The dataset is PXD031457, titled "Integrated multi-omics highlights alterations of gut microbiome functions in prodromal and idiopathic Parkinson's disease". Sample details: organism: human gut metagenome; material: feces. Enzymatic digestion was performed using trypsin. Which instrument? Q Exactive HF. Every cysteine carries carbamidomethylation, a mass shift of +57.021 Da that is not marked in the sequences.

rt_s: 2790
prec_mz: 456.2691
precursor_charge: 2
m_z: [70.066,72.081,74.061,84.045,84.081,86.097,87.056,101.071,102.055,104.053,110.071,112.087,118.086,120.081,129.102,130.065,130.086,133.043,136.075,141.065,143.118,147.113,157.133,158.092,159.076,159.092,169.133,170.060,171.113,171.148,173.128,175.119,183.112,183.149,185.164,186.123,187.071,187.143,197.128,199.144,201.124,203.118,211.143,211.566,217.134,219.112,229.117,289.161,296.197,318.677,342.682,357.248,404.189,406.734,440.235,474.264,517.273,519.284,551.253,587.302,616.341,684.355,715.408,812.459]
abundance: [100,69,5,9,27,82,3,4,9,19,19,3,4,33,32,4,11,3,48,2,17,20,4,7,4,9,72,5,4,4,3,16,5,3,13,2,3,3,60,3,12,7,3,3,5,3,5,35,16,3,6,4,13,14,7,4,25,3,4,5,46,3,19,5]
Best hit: VPVVLDGGR (confidence 0.99)
Precursor mass error: +0.0 ppm | Matched intensity: 61%
Fragment matches:
- imm. P, 70.066
- imm. V, 72.081
- imm. L/I, 86.097
- imm. R-NH3, 112.087
- y(1)-NH3, 158.092
- a(2), 169.133
- internal VV-CO, 171.148
- y(1), 175.119
- b(2), 197.128
- internal VV, 199.144
- internal LD-CO, 201.124
- internal LD, 229.117
- y(3), 289.161
- b(3), 296.197
- y(4), 404.189
- y(8)++, 406.734
- y(5), 517.273
- y(6), 616.341
- y(7), 715.408
- y(8), 812.459